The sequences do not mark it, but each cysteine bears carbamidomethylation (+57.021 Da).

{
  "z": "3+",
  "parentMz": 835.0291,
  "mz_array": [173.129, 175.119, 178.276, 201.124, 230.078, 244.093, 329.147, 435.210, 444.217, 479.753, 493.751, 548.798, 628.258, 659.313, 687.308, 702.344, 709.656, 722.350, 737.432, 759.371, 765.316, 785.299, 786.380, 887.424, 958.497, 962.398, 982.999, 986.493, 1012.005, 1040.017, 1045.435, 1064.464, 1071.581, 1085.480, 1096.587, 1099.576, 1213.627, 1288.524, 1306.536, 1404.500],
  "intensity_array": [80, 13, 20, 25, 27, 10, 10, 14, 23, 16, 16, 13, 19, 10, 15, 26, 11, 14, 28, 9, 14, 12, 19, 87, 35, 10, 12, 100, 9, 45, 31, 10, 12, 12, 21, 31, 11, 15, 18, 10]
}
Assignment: TVETRDGQVINETS[Phospho]QHHDDLE, probability 85%; or TVETRDGQVINET[Phospho]SQHHDDLE, probability 10%
Positional isomers that this scan does not fully resolve.
Modified residues: phosphorylation on S14; Elemental formula: C98H156N31O44P; Calculated mass: 2502.0660 Da; Precursor error: -0.2 ppm; Share of listed intensity explained: 63%; Measured neutral mass: 2502.065 Da; Residues whose order the peaks leave open: T1-V2, E3-D6, E12-T13, S14-Q15, H17-D18, D19-E21
Ions assigned (best match): 986.493 b9 | 887.424 b8 | 173.129 a2 | 958.497 a9 | 1099.576 b10 | 702.344 b6 | 201.124 b2 | 444.217 b8^2+ | 628.258 y5 | 1306.536 y11-H3PO4 | 493.751 b9^2+ | 765.316 y6 | 435.210 b8-H2O^2+ | 722.350 b13^2+ | 1071.581 a10 | 1213.627 b11 | 962.398 y8-H3PO4 | 1064.464 b18^2+ | 244.093 int. NE | 1404.500 y11 | 759.371 b7

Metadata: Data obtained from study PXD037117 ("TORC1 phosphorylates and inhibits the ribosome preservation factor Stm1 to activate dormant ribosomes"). Species in the dataset: Saccharomyces cerevisiae and Homo sapiens. Recorded for this sample: extract: phosphopeptides (Fe(III)-IMAC enrichment). Source instrument: Orbitrap Fusion Lumos.